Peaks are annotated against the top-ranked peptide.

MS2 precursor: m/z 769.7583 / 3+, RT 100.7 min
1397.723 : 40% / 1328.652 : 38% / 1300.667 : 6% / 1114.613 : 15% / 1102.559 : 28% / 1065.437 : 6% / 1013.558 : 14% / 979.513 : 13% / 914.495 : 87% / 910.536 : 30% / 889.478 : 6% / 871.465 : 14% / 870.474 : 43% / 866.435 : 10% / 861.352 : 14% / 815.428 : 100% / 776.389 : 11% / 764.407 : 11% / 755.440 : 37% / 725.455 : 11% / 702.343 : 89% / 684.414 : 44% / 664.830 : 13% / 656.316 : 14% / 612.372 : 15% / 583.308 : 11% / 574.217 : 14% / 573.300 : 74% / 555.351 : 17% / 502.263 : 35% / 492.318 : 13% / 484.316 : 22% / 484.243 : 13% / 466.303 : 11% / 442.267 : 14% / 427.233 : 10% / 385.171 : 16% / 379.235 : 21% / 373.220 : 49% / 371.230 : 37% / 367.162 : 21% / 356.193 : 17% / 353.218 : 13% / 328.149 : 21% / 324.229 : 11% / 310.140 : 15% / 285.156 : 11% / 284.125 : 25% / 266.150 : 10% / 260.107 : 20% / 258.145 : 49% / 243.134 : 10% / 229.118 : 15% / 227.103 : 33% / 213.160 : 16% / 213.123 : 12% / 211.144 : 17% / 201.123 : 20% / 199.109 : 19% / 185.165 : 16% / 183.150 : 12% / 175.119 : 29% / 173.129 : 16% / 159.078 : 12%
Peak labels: 159.078 -> b2; 173.129 -> int TV-CO; 175.119 -> y1; 185.165 -> int VL-CO; 199.109 -> int PT; 201.123 -> int TV; 213.160 -> int VL; 227.103 -> int EP; 243.134 -> int IE; 258.145 -> b3; 284.125 -> int PGE; 285.156 -> int GLN; 310.140 -> int EPT-H2O; 328.149 -> int EPT; 353.218 -> b4-H2O; 356.193 -> y3-NH3; 371.230 -> b4; 373.220 -> y3; 385.171 -> int PGET; 466.303 -> b5-H2O; 484.243 -> int PGETV; 484.316 -> b5; 502.263 -> y4; 555.351 -> b6; 573.300 -> y5; 583.308 -> int PGETVV; 612.372 -> b7; 702.343 -> y6; 725.455 -> b8; 815.428 -> y7; 910.536 -> b10; 914.495 -> y8; 1013.558 -> y9; 1114.613 -> y10; 1300.667 -> y12; 1397.723 -> y13
Match: SAVLLAGLNAPGETVVIEAEPTR
Assignment confidence: very high
Formula: C101H171N27O34
Matched intensity: 67%
Bond coverage: 18 of 22
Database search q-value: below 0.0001
Protein match: 3-phosphoshikimate 1-carboxyvinyltransferase (aroA, A1B474)
Organism: Paracoccus denitrificans
Neutral mass: 2306.253 Da

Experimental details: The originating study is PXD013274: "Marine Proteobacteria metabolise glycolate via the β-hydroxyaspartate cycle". This one is from Paracoccus denitrificans PD1222. Protease: trypsin. Mass spectrometer used: Q Exactive.